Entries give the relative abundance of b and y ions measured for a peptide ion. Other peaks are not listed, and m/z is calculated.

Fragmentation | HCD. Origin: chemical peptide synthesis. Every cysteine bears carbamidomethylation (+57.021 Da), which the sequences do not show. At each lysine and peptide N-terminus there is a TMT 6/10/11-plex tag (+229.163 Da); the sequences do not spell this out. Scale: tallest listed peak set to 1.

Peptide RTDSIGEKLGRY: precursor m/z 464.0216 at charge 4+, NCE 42
{182.081, 0.04} "y1"
{193.639, 0.07} "b1 2+"
{244.163, 0.07} "b2 2+"
{301.677, 1.00} "b3 2+"
{345.193, 0.10} "b4 2+"
{386.271, 0.05} "b1"
{395.204, 0.13} "y3"
{430.245, 0.07} "b6 2+"
{433.276, 0.06} "y5 2+"
{449.266, 0.10} "b8 3+"
{494.767, 0.18} "b7 2+"
{505.968, 0.11} "b10 3+"
{508.288, 0.13} "y4"
{526.309, 0.33} "y7 2+"
{582.851, 0.09} "y8 2+"
{602.346, 0.11} "b3"
{626.367, 0.13} "y9 2+"
{689.378, 0.05} "b4"
{988.526, 0.06} "b7"

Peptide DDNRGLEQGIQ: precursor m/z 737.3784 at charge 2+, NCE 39
{147.076, 0.19} "y1"
{260.160, 0.04} "y2"
{317.182, 0.01} "y3"
{345.197, 0.63} "b1"
{394.198, 0.08} "b5 2+"
{445.241, 0.02} "y4"
{450.749, 0.07} "y8 2+"
{460.224, 1.00} "b2"
{515.262, 0.32} "b7 2+"
{565.283, 0.17} "y10 2+"
{574.267, 0.10} "b3"
{579.291, 0.24} "b8 2+"
{607.802, 0.56} "b9 2+"
{664.344, 0.11} "b10 2+"
{687.367, 0.01} "y6"
{730.368, 0.04} "b4"
{787.390, 0.01} "b5"
{900.490, 0.04} "y8"
{1014.533, 0.30} "y9"
{1029.516, 0.06} "b7"
{1129.560, 0.10} "y10"
{1157.575, 0.02} "b8"
{1214.596, 0.07} "b9"

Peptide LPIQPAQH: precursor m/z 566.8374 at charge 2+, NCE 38
{156.077, 1.00} "y1"
{284.135, 0.08} "y2"
{343.254, 0.78} "b1"
{355.172, 0.05} "y3"
{440.307, 0.12} "b2"
{452.225, 0.29} "y4"
{553.391, 0.45} "b3"
{681.450, 0.79} "b4"
{778.502, 0.03} "b5"
{790.421, 0.05} "y7"
{849.540, 0.19} "b6"
{977.598, 0.10} "b7"

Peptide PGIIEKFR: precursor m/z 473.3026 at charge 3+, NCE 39
{175.119, 1.00} "y1"
{322.187, 0.11} "y2"
{340.226, 0.49} "y3 2+"
{384.244, 0.48} "b2"
{404.748, 0.04} "y4 2+"
{461.290, 0.13} "y5 2+"
{497.328, 0.83} "b3"
{517.832, 0.06} "y6 2+"
{546.342, 0.17} "y7 2+"
{548.860, 0.54} "b6 2+"
{610.413, 0.18} "b4"
{622.394, 0.66} "b7 2+"
{679.445, 0.05} "y3"
{739.455, 0.11} "b5"
{808.488, 0.06} "y4"
{921.572, 0.10} "y5"
{1091.677, 0.09} "y7"